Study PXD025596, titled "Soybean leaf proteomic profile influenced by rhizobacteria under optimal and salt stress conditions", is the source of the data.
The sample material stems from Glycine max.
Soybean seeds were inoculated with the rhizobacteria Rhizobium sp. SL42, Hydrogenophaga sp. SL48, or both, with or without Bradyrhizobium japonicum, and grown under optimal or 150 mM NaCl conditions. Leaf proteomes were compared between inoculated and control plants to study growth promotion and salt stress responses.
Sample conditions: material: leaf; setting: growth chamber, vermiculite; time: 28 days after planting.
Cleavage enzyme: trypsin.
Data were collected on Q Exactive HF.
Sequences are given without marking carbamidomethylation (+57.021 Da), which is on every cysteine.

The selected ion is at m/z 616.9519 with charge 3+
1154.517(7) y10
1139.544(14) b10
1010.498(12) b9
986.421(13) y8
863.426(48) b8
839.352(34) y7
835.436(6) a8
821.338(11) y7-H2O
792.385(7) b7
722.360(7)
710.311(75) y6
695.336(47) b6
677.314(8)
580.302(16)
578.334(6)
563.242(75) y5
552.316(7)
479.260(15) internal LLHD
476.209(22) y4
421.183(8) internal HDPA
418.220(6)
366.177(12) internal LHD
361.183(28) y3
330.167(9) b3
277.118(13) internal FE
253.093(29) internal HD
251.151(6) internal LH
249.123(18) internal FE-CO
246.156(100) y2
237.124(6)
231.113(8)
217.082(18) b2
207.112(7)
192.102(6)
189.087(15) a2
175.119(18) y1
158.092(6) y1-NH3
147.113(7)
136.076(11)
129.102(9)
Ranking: {"SELLHDPAFEFSDDAR": "99%"}
Theoretical neutral mass: 1847.8326 Da